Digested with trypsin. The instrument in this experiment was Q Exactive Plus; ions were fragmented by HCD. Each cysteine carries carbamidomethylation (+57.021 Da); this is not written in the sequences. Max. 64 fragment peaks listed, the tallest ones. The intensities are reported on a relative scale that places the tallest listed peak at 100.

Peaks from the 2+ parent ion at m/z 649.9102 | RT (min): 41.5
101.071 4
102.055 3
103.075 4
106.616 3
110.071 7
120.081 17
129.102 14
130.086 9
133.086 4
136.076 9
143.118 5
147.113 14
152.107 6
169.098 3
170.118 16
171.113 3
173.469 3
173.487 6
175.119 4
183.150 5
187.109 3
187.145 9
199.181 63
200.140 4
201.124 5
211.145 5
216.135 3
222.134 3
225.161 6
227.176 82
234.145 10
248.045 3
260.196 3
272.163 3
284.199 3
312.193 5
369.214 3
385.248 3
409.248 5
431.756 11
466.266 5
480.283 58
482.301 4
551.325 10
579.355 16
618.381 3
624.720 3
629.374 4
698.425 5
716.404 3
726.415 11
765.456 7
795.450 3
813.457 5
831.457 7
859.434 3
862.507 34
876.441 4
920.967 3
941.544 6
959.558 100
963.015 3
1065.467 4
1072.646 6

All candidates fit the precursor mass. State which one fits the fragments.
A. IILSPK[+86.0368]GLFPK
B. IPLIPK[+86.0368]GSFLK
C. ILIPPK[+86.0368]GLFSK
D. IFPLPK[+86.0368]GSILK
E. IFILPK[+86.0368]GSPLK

ILIPPK[+86.0368]GLFSK, option C.

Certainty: probable, 90%
Fragment annotation: 120.081: immonium F | 129.102: y1-18 | 130.086: y1-17 | 143.118: internal GL-28 | 147.113: y1 | 171.113: internal GL | 183.150: internal IP-28 | 199.181: a2 | 211.145: internal IP | 216.135: y2-18 | 227.176: b2 | 234.145: y2 | 272.163: internal K[+86.0368]G | 284.199: internal PK[+86.0368]-28 | 312.193: internal PK[+86.0368] | 369.214: internal PK[+86.0368]G | 385.248: internal K[+86.0368]GL | 409.248: internal PPK[+86.0368] | 431.756: y7(2+) | 466.266: internal PPK[+86.0368]G | 480.283: y8(2+) | 482.301: internal PK[+86.0368]GL | 551.325: y5 | 579.355: internal PPK[+86.0368]GL | 716.404: internal PK[+86.0368]GLFS | 765.456: y6 | 862.507: y7 | 941.544: y8-18 | 959.558: y8 | 1072.646: y9